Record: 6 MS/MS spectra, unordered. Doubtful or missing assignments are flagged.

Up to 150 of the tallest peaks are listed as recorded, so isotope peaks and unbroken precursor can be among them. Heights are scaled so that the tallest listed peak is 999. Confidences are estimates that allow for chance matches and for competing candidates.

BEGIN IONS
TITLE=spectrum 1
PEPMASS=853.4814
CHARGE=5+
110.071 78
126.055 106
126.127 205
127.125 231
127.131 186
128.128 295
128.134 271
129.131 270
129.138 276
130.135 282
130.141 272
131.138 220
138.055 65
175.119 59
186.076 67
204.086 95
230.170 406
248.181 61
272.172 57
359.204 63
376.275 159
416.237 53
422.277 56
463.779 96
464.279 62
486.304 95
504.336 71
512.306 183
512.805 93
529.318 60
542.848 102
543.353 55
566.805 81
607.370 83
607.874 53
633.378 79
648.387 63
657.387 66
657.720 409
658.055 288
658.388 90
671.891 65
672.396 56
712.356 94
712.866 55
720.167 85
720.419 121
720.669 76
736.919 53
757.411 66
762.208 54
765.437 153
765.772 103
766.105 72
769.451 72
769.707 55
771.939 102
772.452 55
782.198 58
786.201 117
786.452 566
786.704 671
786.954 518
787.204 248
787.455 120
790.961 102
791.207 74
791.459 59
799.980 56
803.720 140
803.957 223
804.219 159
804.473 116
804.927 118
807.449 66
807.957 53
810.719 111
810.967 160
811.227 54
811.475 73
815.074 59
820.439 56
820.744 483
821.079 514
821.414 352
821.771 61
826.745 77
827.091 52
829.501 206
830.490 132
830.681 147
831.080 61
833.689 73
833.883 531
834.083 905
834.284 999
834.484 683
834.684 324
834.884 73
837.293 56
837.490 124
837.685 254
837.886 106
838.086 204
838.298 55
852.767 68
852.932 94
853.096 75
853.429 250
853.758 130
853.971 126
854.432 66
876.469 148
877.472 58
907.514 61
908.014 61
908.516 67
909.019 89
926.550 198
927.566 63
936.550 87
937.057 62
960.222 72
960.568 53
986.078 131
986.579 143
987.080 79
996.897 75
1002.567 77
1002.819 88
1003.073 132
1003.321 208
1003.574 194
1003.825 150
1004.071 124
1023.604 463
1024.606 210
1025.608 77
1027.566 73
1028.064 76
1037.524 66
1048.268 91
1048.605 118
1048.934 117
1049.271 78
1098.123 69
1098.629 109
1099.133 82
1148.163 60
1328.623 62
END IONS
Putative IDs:
1) (tmt)-K(tmt)QQQLEEEAAK(tmt)PPEPEK(tmt)PVS(ph)PPPVEQK(tmt) (0.99)
Monoisotopic mass: 4262.3578 Da
Fragment assignments:
126.127: tag reporter
127.125: tag reporter
127.131: tag reporter
128.128: tag reporter
128.134: tag reporter
129.131: tag reporter
129.138: tag reporter
130.135: tag reporter
130.141: tag reporter
131.138: tag reporter
230.170: intact tag
376.275: y1
422.277: b3²⁺
463.779: y6²⁺
464.279: y6²⁺ M+1
486.304: b4²⁺
504.336: y2
512.306: y7²⁺
512.805: y7²⁺ M+1
542.848: b5²⁺
543.353: b5²⁺ M+1
607.370: b6²⁺
607.874: b6²⁺ M+1
633.378: y3
657.720: b11³⁺
658.055: b11³⁺ M+1
658.388: b11³⁺ M+2
671.891: b7²⁺
672.396: b7²⁺ M+1
765.437: b14³⁺
765.772: b14³⁺ M+1
766.105: b14³⁺ M+2
807.449: b10²⁺
807.957: b10²⁺ M+1
829.501: y5
833.883: precursor-H3PO4⁵⁺
834.083: precursor-H3PO4⁵⁺ M+1
834.284: precursor-H3PO4⁵⁺ M+2
834.484: precursor-H3PO4⁵⁺ M+3
907.514: int(PPEPEK(tmt))
908.516: int(PPEPEK(tmt)) M+1
926.550: y6
936.550: y13-H3PO4²⁺
937.057: y13-H3PO4²⁺ M+1
986.078: b11²⁺
986.579: b11²⁺ M+1
987.080: b11²⁺ M+2
1023.604: y7
1024.606: y7 M+1
1025.608: y7 M+2
1098.123: y16-H3PO4²⁺
1098.629: y16-H3PO4²⁺ M+1
1099.133: y16-H3PO4²⁺ M+2

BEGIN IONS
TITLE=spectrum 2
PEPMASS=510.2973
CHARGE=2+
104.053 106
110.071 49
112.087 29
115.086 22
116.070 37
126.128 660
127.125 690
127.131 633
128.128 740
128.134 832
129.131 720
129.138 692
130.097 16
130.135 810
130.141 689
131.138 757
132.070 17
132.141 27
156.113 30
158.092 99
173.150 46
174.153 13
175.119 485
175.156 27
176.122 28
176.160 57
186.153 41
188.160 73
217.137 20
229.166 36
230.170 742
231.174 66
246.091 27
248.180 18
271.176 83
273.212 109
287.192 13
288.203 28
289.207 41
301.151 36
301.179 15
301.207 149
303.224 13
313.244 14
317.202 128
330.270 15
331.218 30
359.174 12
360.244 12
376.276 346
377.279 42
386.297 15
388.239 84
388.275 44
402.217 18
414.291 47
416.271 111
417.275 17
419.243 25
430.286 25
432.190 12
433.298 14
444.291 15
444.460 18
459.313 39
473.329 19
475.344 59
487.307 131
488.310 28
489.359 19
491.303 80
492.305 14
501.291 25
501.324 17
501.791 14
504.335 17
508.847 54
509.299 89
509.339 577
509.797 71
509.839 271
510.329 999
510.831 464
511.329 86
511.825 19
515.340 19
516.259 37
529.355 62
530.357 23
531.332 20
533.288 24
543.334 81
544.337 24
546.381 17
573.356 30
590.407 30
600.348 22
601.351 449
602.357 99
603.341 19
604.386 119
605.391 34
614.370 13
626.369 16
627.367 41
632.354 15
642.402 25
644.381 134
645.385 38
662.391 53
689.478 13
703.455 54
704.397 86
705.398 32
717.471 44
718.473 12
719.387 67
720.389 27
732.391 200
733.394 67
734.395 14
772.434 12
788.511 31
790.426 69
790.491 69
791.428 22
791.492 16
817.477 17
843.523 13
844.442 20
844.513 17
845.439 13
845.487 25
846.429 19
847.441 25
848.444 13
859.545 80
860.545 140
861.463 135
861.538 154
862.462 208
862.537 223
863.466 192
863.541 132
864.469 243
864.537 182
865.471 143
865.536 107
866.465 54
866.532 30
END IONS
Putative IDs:
1) (tmt)-ASVNMLR (0.99)
Monoisotopic mass: 1018.5796 Da
Fragment assignments:
104.053: imm. M
112.087: imm. R-NH3
126.128: tag reporter
127.125: tag reporter
127.131: tag reporter
128.128: tag reporter
128.134: tag reporter
129.131: tag reporter
129.138: tag reporter
130.135: tag reporter
130.141: tag reporter
131.138: tag reporter
132.141: tag reporter M+1
158.092: y1-NH3
175.119: y1
176.122: y1 M+1
230.170: intact tag
231.174: intact tag M+1
271.176: y2-NH3
273.212: a1
288.203: y2
301.151: int(SVN)
301.207: b1
359.174: int(NML)
360.244: a2
388.239: b2
402.217: y3-NH3
419.243: y3
432.190: int(SVNM)
459.313: a3
487.307: b3
488.310: b3 M+1
501.291: precursor-H2O²⁺
501.791: precursor-H2O²⁺ M+1
516.259: y4-NH3
533.288: y4
573.356: a4
601.351: b4
602.357: b4 M+1
632.354: y5
704.397: a5
705.398: a5 M+1
719.387: y6
720.389: y6 M+1
732.391: b5
733.394: b5 M+1
734.395: b5 M+2

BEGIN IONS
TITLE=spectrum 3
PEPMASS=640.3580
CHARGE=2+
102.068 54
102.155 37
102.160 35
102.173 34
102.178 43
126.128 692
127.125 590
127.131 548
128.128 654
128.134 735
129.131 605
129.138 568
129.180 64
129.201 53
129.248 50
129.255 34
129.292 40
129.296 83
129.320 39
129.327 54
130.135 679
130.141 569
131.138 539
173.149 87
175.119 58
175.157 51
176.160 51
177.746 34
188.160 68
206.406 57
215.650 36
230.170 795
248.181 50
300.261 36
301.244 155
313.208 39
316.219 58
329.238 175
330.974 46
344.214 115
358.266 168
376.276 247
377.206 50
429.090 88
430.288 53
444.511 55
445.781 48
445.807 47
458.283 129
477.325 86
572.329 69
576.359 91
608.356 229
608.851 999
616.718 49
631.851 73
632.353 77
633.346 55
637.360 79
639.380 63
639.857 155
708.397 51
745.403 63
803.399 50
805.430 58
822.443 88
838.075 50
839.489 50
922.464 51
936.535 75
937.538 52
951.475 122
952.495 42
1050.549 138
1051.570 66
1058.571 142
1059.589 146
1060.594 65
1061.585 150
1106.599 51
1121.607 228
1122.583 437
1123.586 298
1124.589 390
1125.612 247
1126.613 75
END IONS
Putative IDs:
1) (tmt)-VENAC(cam)TK(tmt) (0.99)
Monoisotopic mass: 1278.7008 Da
Fragment assignments:
126.128: tag reporter
127.125: tag reporter
127.131: tag reporter
128.128: tag reporter
128.134: tag reporter
129.131: tag reporter
129.138: tag reporter
130.135: tag reporter
130.141: tag reporter
131.138: tag reporter
230.170: intact tag
301.244: a1
329.238: b1
358.266: y1-H2O
376.276: y1
430.288: a2
458.283: b2
477.325: y2
572.329: b3
631.851: precursor-NH3²⁺
632.353: precursor-NH3²⁺ M+1
637.360: y3
708.397: y4
803.399: b5
822.443: y5
951.475: y6

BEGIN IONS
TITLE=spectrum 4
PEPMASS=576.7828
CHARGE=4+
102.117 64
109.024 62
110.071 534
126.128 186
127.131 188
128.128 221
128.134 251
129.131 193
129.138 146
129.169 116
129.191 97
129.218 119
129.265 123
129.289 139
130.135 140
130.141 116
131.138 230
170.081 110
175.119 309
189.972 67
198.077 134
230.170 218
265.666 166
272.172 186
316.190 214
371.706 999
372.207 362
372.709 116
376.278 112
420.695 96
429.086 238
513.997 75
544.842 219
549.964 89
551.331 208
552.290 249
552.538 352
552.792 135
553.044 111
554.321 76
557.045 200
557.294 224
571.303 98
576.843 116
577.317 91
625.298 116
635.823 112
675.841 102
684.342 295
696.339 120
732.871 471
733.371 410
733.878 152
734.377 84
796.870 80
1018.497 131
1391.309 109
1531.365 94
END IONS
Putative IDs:
1) (tmt)-SGRET(ph)PPPRPSHAFSSER (0.85)
Monoisotopic mass: 2303.1011 Da
Fragment assignments:
110.071: imm. H
126.128: tag reporter
127.131: tag reporter
128.128: tag reporter
128.134: tag reporter
129.131: tag reporter
129.138: tag reporter
130.135: tag reporter
130.141: tag reporter
131.138: tag reporter
175.119: y1
230.170: intact tag
265.666: b3²⁺
371.706: b5-H3PO4²⁺
372.207: b5-H3PO4²⁺ M+1
372.709: b5-H3PO4²⁺ M+2
420.695: b5²⁺
552.290: precursor-H3PO4⁴⁺
552.538: precursor-H3PO4⁴⁺ M+1
552.792: precursor-H3PO4⁴⁺ M+2
553.044: precursor-H3PO4⁴⁺ M+3
625.298: y5
635.823: y11²⁺
675.841: y12-NH3²⁺
684.342: y12²⁺
696.339: y6
732.871: y13²⁺
733.371: y13²⁺ M+1
733.878: y13²⁺ M+2
734.377: y13²⁺ M+3

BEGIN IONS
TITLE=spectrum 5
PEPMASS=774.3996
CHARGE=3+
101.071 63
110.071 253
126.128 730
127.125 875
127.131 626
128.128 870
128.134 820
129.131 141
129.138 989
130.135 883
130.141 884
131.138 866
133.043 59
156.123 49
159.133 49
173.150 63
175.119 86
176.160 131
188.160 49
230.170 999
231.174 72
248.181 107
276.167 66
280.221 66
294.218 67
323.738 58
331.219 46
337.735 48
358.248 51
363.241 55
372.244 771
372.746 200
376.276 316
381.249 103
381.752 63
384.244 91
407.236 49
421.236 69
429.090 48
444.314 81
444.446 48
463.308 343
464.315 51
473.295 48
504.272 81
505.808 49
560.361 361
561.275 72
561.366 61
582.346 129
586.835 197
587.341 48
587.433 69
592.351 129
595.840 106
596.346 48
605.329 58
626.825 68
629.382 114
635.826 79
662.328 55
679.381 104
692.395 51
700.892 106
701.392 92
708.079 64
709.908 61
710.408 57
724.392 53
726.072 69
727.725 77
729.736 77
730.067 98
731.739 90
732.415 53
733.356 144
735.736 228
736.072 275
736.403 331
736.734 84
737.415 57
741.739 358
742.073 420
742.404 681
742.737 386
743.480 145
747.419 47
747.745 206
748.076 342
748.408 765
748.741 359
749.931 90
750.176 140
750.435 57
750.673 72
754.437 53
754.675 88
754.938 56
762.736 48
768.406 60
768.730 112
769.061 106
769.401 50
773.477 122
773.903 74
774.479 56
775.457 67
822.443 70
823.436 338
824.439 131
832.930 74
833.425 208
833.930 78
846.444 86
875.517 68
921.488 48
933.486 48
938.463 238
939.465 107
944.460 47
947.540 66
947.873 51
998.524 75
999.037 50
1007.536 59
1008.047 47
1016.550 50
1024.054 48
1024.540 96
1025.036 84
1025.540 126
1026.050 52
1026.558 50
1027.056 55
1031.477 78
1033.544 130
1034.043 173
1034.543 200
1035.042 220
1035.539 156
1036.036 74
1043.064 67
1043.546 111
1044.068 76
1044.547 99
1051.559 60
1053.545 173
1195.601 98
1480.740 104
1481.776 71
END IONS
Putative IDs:
1) (tmt)-K(tmt)SS(ph)PSTGSLDSGSESK(tmt) (0.98)
Monoisotopic mass: 2320.1768 Da
Fragment assignments:
126.128: tag reporter
127.125: tag reporter
127.131: tag reporter
128.128: tag reporter
128.134: tag reporter
129.131: tag reporter
129.138: tag reporter
130.135: tag reporter
130.141: tag reporter
131.138: tag reporter
230.170: intact tag
231.174: intact tag M+1
294.218: b1²⁺
337.735: b2²⁺
372.244: b3-H3PO4²⁺
372.746: b3-H3PO4²⁺ M+1
376.276: y1
421.236: b3²⁺
463.308: y2
464.315: y2 M+1
504.272: b5-H2O²⁺
561.275: y9-NH3²⁺
586.835: b8-H3PO4²⁺
587.341: b8-H3PO4²⁺ M+1
587.433: b1
592.351: y3
626.825: b8-H2O²⁺
635.826: b8²⁺
679.381: y4
700.892: b10-H3PO4²⁺
701.392: b10-H3PO4²⁺ M+1
741.739: precursor-H3PO4³⁺
742.073: precursor-H3PO4³⁺ M+1
742.404: precursor-H3PO4³⁺ M+2
742.737: precursor-H3PO4³⁺ M+3
743.480: b3-H3PO4
768.730: precursor-NH3³⁺
769.061: precursor-NH3³⁺ M+1
769.401: precursor-NH3³⁺ M+2
823.436: y6
824.439: y6 M+1
921.488: b4-NH3
938.463: y7
939.465: y7 M+1
1007.536: b5-H2O
1025.540: b5
1033.544: y8-H2O
1195.601: y10
1480.740: y13

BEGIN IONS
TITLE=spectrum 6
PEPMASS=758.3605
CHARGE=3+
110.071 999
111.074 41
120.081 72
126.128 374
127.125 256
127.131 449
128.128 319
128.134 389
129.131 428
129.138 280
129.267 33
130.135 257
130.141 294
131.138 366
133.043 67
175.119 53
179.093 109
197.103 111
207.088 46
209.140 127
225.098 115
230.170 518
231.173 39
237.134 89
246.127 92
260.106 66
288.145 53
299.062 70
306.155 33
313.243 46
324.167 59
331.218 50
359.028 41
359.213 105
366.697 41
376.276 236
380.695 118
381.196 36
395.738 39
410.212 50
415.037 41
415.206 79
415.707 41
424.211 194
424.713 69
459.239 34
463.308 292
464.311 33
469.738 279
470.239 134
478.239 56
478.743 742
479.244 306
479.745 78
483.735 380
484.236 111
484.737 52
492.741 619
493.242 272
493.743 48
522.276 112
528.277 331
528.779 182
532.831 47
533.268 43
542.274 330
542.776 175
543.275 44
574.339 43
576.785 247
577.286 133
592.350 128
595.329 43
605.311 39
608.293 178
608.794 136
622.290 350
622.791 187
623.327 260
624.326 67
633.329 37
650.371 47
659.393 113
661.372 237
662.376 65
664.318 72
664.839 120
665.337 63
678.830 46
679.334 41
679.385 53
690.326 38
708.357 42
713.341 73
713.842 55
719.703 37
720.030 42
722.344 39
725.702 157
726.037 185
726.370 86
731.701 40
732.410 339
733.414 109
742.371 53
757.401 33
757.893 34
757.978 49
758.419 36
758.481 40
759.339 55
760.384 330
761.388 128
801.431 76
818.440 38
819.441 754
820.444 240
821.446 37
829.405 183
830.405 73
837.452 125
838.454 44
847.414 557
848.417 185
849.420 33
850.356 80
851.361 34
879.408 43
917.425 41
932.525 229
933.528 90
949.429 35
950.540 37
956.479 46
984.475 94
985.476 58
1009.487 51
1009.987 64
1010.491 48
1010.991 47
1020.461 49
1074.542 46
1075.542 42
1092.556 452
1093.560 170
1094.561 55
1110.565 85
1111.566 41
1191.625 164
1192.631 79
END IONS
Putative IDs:
1) (tmt)-EYTHSHVC(cam)ISAS(ph)ESK(tmt) (0.60)
2) (tmt)-EYTHSHVC(cam)IS(ph)ASESK(tmt) (0.40)
Positional isomers that this scan does not fully resolve.
Fragment assignments for the first candidate:
110.071: imm. H
111.074: imm. H M+1
126.128: tag reporter
127.125: tag reporter
127.131: tag reporter
128.128: tag reporter
128.134: tag reporter
129.131: tag reporter
129.138: tag reporter
130.135: tag reporter
130.141: tag reporter
131.138: tag reporter
133.043: imm. C(cam)
197.103: int(HS-CO)
207.088: int(HS-H2O)
209.140: int(HV-CO)
225.098: int(HS)
230.170: intact tag
231.173: intact tag M+1
237.134: int(HV)
260.106: int(VC(cam))
306.155: int(SHV-H2O)
324.167: int(SHV)
331.218: a1
359.213: b1
376.276: y1
380.695: b4²⁺
381.196: b4²⁺ M+1
415.206: b5-H2O²⁺
415.707: b5-H2O²⁺ M+1
424.211: b5²⁺
424.713: b5²⁺ M+1
463.308: y2
464.311: y2 M+1
483.735: b6-H2O²⁺
484.236: b6-H2O²⁺ M+1
484.737: b6-H2O²⁺ M+2
492.741: b6²⁺
493.242: b6²⁺ M+1
493.743: b6²⁺ M+2
522.276: b2
533.268: b7-H2O²⁺
542.274: b7²⁺
542.776: b7²⁺ M+1
543.275: b7²⁺ M+2
574.339: y3-H2O
592.350: y3
595.329: a3
605.311: b3-H2O
622.290: b8²⁺
622.791: b8²⁺ M+1
623.327: b3
624.326: b3 M+1
661.372: y4-H3PO4
662.376: y4-H3PO4 M+1
664.839: y10-H3PO4²⁺
665.337: y10-H3PO4²⁺ M+1
678.830: b9²⁺
679.334: b9²⁺ M+1
708.357: y11-H3PO4²⁺
713.341: b10-H2O²⁺
713.842: b10-H2O²⁺ M+1
722.344: b10²⁺
725.702: precursor-H3PO4³⁺
726.037: precursor-H3PO4³⁺ M+1
726.370: precursor-H3PO4³⁺ M+2
732.410: y5-H3PO4
733.414: y5-H3PO4 M+1
742.371: b4-H2O
760.384: b4
761.388: b4 M+1
819.441: y6-H3PO4
820.444: y6-H3PO4 M+1
821.446: y6-H3PO4 M+2
829.405: b5-H2O
830.405: b5-H2O M+1
847.414: b5
848.417: b5 M+1
849.420: b5 M+2
917.425: y6
932.525: y7-H3PO4
933.528: y7-H3PO4 M+1
949.429: y14-NH3²⁺
956.479: a6
984.475: b6
985.476: b6 M+1
1092.556: y8-H3PO4
1093.560: y8-H3PO4 M+1
1094.561: y8-H3PO4 M+2
1191.625: y9-H3PO4
1192.631: y9-H3PO4 M+1

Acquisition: Sample: Rattus norvegicus. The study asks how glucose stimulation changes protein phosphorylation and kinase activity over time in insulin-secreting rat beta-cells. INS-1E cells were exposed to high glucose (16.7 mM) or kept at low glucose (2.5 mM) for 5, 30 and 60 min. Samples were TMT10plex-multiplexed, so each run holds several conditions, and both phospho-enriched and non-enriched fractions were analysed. enzyme=trypsin. Tandem mass spectra were obtained on LTQ Orbitrap Elite.